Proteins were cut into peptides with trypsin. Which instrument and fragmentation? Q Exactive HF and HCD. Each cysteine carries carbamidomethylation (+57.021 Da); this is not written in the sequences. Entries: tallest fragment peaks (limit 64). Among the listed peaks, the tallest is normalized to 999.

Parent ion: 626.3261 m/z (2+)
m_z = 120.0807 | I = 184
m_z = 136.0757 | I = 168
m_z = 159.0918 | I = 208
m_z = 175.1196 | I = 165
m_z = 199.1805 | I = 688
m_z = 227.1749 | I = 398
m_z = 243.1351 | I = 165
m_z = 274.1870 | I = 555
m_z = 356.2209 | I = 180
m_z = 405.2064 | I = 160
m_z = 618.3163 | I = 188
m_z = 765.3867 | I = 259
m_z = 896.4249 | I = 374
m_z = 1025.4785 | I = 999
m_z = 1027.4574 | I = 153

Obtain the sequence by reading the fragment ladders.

With a charge of 2+, the precursor at m/z 626.3261 amounts to 1250.638 Da as a neutral molecule.

y series, read from the C-terminus, starting from water plus a proton (19.018):
y1 175.1196: +156.1018 = R
y3 405.2064: +230.0868 = a gap consistent with E + T
y5 618.3163: +213.1099 = a gap consistent with G + R, or N + V
y6 765.3867: +147.0704 = F
y7 896.4249: +131.0382 = M
y8 1025.4785: +129.0536 = E
End of the y ladder to MH+: 226.17 = a mass that would fit L/I + L/I

Here is the b series, read from the N-terminus and starting from a proton (1.007):
b2 227.1749: +226.1676 = a mass that would fit L/I + L/I
b3 356.2209: +129.0460 = E

The steps fix [226.1676 Da]EMF[213.1099 Da][230.0868 Da]R, where a mass stands for residues that they leave open.

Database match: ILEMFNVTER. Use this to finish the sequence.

IL weighs 226.168, for the gap of 226.1676.
NV weighs 213.111, for the gap of 213.1099.
TE weighs 230.090, for the gap of 230.0868.
Calculated mass 1250.633 Da; observed 1250.638 Da.

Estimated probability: 99%
What each peak is: 175.12 (y1 +R), 405.21 (y3 +TE), 618.32 (y5 +NV), 765.39 (y6 +F), 896.42 (y7 +M), 1025.48 (y8 +E), 227.17 (b2 +IL), 356.22 (b3 +E), 199.18 (a2), 243.14 (int. LE), 120.08 (imm(F))